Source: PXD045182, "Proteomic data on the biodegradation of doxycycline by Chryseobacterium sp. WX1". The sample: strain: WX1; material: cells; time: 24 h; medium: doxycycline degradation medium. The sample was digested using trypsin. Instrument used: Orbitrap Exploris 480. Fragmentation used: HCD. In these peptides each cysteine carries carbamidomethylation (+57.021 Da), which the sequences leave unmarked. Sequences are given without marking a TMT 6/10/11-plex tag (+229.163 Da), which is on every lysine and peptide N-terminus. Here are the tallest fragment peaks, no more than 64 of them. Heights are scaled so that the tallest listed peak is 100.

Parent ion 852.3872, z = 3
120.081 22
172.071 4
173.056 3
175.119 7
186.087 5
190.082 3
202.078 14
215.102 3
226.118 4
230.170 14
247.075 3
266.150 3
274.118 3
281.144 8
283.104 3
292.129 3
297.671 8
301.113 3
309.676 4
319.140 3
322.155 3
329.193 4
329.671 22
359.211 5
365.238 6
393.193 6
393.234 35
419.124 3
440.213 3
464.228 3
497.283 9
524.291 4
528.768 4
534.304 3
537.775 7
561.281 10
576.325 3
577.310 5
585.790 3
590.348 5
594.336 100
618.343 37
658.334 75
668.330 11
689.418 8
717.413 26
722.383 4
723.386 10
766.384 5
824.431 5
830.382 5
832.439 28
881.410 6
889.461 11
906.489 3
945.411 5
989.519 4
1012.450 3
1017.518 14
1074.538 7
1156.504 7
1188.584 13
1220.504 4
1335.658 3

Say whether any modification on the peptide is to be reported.
Yes. Reportable: oxidation on M21.

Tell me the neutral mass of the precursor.
The neutral mass is 2554.140 Da, from (m/z − 1.00728) × 3.

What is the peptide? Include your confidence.
YPQVDGQGNFGSMDGDPPAAM(+15.99)R
Probability correct: 99%

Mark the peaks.
F immonium	120.081
int(GN)	172.071
int(DG)	173.056
y1	175.119
int(GQ)	186.087
int(VD)	215.102
int(PQ)	226.118
cleaved tag	230.170
int(MD)	247.075
int(PPA)	266.150
int(FGS-H2O)	274.118
y5(2+)	281.144
int(FGS)	292.129
y6-CH4SO(2+)	297.671
int(DGQ)	301.113
int(GNF)	319.140
y2	322.155
y3-CH4SO	329.193
y6(2+)	329.671
a1	365.238
y3	393.193
b1	393.234
int(MDGD)	419.124
int(PQVD)	440.213
y4	464.228
y5-CH4SO	497.283
y5	561.281
a3	590.348
y6-CH4SO	594.336
b3	618.343
y6	658.334
a4	689.418
b4	717.413
y8-CH4SO	766.384
y8	830.382
b5	832.439
y9-CH4SO	881.410
b6	889.461
y9	945.411
a7	989.519
y10-CH4SO	1012.450
b7	1017.518
b8	1074.538
y12-CH4SO	1156.504
b9	1188.584
y12	1220.504
b10	1335.658

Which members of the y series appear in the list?
y1, y2, y3, y4, y5, y6, y8, y9 and y12.

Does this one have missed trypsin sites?
No missed cleavages.

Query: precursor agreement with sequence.
By calculation the m/z is 852.3879, which means an error of -0.9 ppm.

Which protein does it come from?
DNA gyrase subunit A (gyrA, A0AAD0YRM2, Chryseobacterium indologenes), residues 100 to 121 (other genes whose proteins hold it: 1).